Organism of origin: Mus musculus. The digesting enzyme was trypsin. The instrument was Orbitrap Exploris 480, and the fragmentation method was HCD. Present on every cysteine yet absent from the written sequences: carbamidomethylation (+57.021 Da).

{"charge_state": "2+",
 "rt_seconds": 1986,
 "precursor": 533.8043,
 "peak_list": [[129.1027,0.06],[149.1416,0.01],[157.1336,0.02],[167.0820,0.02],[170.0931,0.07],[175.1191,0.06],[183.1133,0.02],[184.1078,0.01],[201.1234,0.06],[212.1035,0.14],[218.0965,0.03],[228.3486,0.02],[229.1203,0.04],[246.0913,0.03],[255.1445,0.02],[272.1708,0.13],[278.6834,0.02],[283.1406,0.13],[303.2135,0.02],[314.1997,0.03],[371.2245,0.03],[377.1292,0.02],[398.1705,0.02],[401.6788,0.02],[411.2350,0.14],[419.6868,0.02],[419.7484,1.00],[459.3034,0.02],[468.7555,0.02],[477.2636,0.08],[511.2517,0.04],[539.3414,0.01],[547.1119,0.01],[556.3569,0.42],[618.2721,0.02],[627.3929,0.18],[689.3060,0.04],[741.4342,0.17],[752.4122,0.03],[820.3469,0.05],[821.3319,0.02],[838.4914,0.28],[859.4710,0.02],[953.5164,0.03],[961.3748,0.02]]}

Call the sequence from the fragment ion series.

The precursor's neutral mass is 1065.594 Da, given m/z 533.8043 and charge 2+.

y ladder as read from the C-terminus, with water plus a proton (19.018) as the base:
y1 175.1191: +156.1013 = R
y2 303.2135: +128.0944 = K
y(n) 459.3034: +156.0899 = a gap (could be R, or G + V, in either order)
y(n) 556.3569: +97.0535 = P
y(n) 627.3929: +71.0360 = A
y(n) 741.4342: +114.0413 = N
y(n) 838.4914: +97.0572 = P
y(n) 953.5164: +115.0250 = D
How far from the last y ion to MH+? 113.08 = L/I

We read the b series from the N-terminus, starting from a proton (1.007):
b2 229.1203: +228.1130 = a gap (could be D + L/I, or E + V, or M + P, in either order)
b(n) 511.2517: +282.1314 = an unread stretch

Sequence with mass gaps: LDPNAP{156.0899}KR. Mass does not tell L from I, so L stands for either.

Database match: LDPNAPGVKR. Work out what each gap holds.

156.0899 = GV (calculated 156.090)
Whole peptide: calculated 1065.593 Da, measured 1065.594.

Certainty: 0.99
Explained peaks: y1 +R 175.1191 | y2 +K 303.2135 | y4 +GV 459.3034 | y5 +P 556.3569 | y5^2+ 278.6834 | y6 +A 627.3929 | y6^2+ 314.1997 | y7 +N 741.4342 | y7^2+ 371.2245 | y8 +P 838.4914 | y8^2+ 419.7484 | y9 +D 953.5164 | y9^2+ 477.2636 | b2 +LD 229.1203 | b5 +PNA 511.2517 | y8-17^2+ 411.2350 | a2 201.1234 | PN-28 internal 184.1078 | PN internal 212.1035 | PNA internal 283.1406 | DPNA internal 398.1705